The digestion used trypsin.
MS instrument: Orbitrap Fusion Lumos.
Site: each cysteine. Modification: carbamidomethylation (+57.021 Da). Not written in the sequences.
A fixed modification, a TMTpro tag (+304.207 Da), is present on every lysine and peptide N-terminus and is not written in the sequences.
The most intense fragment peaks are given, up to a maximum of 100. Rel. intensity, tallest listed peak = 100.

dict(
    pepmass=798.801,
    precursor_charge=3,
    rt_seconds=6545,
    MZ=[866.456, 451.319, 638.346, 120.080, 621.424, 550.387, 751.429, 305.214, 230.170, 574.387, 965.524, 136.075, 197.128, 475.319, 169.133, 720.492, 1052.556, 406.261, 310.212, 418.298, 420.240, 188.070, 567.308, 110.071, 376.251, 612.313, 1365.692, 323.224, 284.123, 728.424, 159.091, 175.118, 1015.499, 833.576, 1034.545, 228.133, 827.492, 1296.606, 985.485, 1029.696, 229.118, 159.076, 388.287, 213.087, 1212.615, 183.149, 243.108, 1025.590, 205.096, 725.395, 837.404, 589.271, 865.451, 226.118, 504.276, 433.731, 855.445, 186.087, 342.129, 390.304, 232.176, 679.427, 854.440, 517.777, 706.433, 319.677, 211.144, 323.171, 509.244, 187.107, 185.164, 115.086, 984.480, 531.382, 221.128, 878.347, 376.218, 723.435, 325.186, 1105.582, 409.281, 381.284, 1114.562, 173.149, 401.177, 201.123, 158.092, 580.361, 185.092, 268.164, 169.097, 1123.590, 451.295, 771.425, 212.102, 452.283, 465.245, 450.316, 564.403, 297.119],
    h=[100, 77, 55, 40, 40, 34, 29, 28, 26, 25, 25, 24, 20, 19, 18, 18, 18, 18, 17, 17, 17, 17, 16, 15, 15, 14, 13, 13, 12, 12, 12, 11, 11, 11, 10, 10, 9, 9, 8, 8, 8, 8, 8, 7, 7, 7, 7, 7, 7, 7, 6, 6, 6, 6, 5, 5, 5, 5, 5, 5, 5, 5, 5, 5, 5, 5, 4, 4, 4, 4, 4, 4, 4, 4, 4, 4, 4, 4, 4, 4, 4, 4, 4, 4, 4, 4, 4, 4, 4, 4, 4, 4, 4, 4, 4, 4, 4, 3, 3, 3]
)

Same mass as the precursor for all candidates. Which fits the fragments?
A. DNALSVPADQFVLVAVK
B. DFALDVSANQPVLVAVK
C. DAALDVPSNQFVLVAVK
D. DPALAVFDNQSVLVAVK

It is B, DFALDVSANQPVLVAVK.

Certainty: very high
Assignments: 451.319 = y1 +K; 550.387 = y2 +V; 621.424 = y3 +A; 720.492 = y4 +V; 833.576 = y5 +L; 1029.696 = y7 +PV; 420.240 = b1 +D; 567.308 = b2 +F; 638.346 = b3 +A; 751.429 = b4 +L; 866.456 = b5 +D; 965.524 = b6 +V; 1052.556 = b7 +S; 1123.590 = b8 +A; 1365.692 = b10 +NQ; 706.433 = y11-H2O(2+); 1034.545 = b7-H2O; 1105.582 = b8-H2O; 723.435 = a4; 158.092 = int AN-CO; 159.076 = int SA; 169.097 = int VS-H2O; 169.133 = int PV-CO; 186.087 = int AN; 187.107 = int VS; 197.128 = int PV; 201.123 = int LD-CO; 226.118 = int QP; 229.118 = int LD; 243.108 = int NQ; 310.212 = int PVL; 325.186 = int QPV; 401.177 = int SANQ; 409.281 = int PVLV; 120.080 = immonium F; 305.214 = whole tag